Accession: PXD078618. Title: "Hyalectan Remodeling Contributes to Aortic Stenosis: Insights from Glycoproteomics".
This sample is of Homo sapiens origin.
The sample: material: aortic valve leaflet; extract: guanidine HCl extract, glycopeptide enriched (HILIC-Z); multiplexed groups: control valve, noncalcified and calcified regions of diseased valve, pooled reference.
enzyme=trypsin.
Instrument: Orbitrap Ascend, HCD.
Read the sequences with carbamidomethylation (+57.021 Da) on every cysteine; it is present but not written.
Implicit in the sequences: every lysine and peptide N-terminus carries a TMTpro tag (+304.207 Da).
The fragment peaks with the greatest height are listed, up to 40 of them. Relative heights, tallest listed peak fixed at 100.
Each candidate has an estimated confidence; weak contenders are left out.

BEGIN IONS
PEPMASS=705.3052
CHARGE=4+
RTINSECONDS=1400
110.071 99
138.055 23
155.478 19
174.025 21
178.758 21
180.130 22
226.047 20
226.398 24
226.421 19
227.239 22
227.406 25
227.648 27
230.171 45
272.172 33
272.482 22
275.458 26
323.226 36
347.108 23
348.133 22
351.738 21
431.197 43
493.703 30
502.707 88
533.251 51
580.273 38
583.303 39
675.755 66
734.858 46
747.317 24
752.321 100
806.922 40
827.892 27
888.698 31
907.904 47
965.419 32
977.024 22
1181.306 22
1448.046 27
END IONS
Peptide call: CDGDHDCADGSDEKDCTPR (confidence 0.90)
Mass error: +1.1 ppm
Intensity explained: 49%
Cleavages seen: 8 of 18
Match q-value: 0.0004
Taxon: Homo sapiens
Observed mass: 2817.192 Da
Peak annotations: 110.071 -> imm(H) | 272.172 -> y2+ | 493.703 -> b6-H2O++ | 502.707 -> b6++ | 533.251 -> y4+ | 580.273 -> b2+ | 675.755 -> b9++ | 734.858 -> y10++ | 752.321 -> b4+ | 827.892 -> y12++ | 907.904 -> y13++ | 965.419 -> y14++